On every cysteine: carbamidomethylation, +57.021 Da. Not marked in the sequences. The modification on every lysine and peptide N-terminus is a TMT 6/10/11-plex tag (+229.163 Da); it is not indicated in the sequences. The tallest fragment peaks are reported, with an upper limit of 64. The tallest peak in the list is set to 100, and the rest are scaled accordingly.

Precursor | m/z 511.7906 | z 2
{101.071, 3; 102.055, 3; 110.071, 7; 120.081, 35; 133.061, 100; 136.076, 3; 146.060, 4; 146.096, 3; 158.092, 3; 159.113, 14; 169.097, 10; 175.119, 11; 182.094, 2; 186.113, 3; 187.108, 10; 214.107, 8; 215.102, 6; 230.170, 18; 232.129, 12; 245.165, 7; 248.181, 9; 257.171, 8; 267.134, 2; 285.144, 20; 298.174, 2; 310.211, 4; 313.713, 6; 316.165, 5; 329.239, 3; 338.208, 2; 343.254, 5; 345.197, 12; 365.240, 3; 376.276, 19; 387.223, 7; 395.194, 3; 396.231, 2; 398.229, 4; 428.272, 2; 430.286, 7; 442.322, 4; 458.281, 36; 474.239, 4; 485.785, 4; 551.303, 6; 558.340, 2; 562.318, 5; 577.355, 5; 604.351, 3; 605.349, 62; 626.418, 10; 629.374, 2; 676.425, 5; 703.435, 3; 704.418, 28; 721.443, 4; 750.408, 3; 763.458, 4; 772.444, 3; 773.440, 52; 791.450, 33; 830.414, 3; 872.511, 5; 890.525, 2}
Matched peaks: y1 +N (133.061) | y2 +V (232.129) | b1 +D (345.197) | b2 +I (458.281) | b3 +F (605.349) | b4 +V (704.418) | b5 +S (791.450) | b6 +V (890.525) | y2-NH3 (215.102) | b5-H2O (773.440) | b6-H2O (872.511) | a2 (430.286) | a3 (577.355) | a4 (676.425) | a5 (763.458) | internal VS-CO (159.113) | internal VS-H2O (169.097) | internal VS (187.108) | Imm-F (120.081) | cleaved tag (230.170)
Match: DIFVSVN
Certainty: 98%
Other contenders: nothing close
PTMs: only the fixed ones | Formula: C44[13C]4H76N9[15N]O14 | Calculated mass: 1021.5647 Da | Share of listed intensity explained: 67% | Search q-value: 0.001 | Peptide ends: one end was not made by the enzyme | Residues the ladder does not order: none

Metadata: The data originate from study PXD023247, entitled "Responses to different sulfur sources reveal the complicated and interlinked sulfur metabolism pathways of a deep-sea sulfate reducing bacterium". Taxon: Oceanidesulfovibrio marinus. The peptides come from proteins digested with trypsin. Spectra were acquired by HCD fragmentation; the instrument was Q Exactive Plus.